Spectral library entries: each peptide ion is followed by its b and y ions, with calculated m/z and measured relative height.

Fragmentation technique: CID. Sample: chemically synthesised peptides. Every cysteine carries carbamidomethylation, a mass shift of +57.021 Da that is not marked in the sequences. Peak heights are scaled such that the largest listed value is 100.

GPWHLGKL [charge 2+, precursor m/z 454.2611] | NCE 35
155.081 2 b2
260.197 4 y2
317.218 15 y3
324.666 2 b6²⁺
341.161 11 b3
377.224 13 y6²⁺
388.714 100 b7²⁺
425.750 15 y7²⁺
430.302 17 y4
478.220 9 b4
567.361 23 y5
591.304 19 b5
648.325 32 b6
753.441 11 y6
776.420 6 b7

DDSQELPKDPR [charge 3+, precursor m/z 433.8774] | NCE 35
175.119 3 y1
231.061 15 b2
272.172 100 y2
306.677 4 y5²⁺
318.093 2 b3
363.219 5 y6²⁺
427.740 16 y7²⁺
446.152 1 b4
457.217 1 b8²⁺
491.769 7 y8²⁺
514.730 55 b9²⁺
515.294 40 y4
535.285 48 y9²⁺
575.194 4 b5
592.799 2 y10²⁺
612.346 1 y5
688.278 6 b6

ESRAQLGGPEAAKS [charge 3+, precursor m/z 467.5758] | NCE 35
187.095 14 b3²⁺
188.613 1 y4²⁺
217.082 1 b2
222.614 3 b4²⁺
234.145 24 y2
286.643 3 b5²⁺
301.661 100 y6²⁺
305.182 11 y3
330.172 45 y7²⁺
343.185 14 b6²⁺
358.682 34 y8²⁺
371.696 11 b7²⁺
373.183 4 b3
376.219 19 y4
400.206 16 b8²⁺
415.224 32 y9²⁺
444.220 15 b4
448.733 46 b9²⁺
505.262 15 y5
513.254 8 b10²⁺
514.772 5 y11²⁺
548.773 9 b11²⁺
572.279 15 b5
584.291 23 b12²⁺
592.823 42 y12²⁺
602.314 51 y6
636.339 18 y13²⁺
648.339 30 b13²⁺
659.336 41 y7
685.363 7 b6
716.357 58 y8
742.384 8 b7
799.406 7 b8
829.441 7 y9

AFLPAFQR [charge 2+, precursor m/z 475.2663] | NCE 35
175.119 2 y1
219.113 33 b2
309.672 14 y5²⁺
332.197 40 b3
366.214 32 y6²⁺
429.250 1 b4
439.748 2 y7²⁺
450.246 2 y3
500.287 2 b5
521.283 2 y4
618.336 100 y5
731.420 14 y6

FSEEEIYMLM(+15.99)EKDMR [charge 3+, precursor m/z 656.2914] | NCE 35
235.108 6 b2
306.159 20 y2
364.150 2 b3
413.183 2 y6²⁺
421.186 2 y3
469.725 2 y7²⁺
493.193 4 b4
535.246 12 y8²⁺
549.281 2 y4
616.777 32 y9²⁺
622.235 6 b5
673.319 16 y10²⁺
678.324 2 y5
735.320 6 b6
737.841 26 y11²⁺
773.844 3 b12²⁺
802.362 38 y12²⁺
825.359 3 y6
831.357 24 b13²⁺
866.883 100 y13²⁺
896.878 4 b14²⁺
898.383 4 b7
910.399 47 y14²⁺
938.443 4 y7
1069.484 4 y8

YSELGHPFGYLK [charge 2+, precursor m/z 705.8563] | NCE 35
251.103 4 b2
260.197 5 y2
362.705 16 y6²⁺
380.145 9 b3
423.260 3 y3
431.235 3 y7²⁺
459.745 3 y8²⁺
466.219 1 b8²⁺
480.282 10 y4
493.229 4 b4
494.730 1 b9²⁺
516.287 14 y9²⁺
550.251 5 b5
580.809 20 y10²⁺
624.325 29 y11²⁺
627.350 8 y5
632.803 2 b11²⁺
687.310 57 b6
724.403 100 y6
784.362 2 b7
861.462 26 y7
918.483 71 y8
931.431 7 b8
988.452 4 b9
1031.567 23 y9
1151.516 16 b10
1160.610 8 y10
1247.642 3 y11
1264.600 19 b11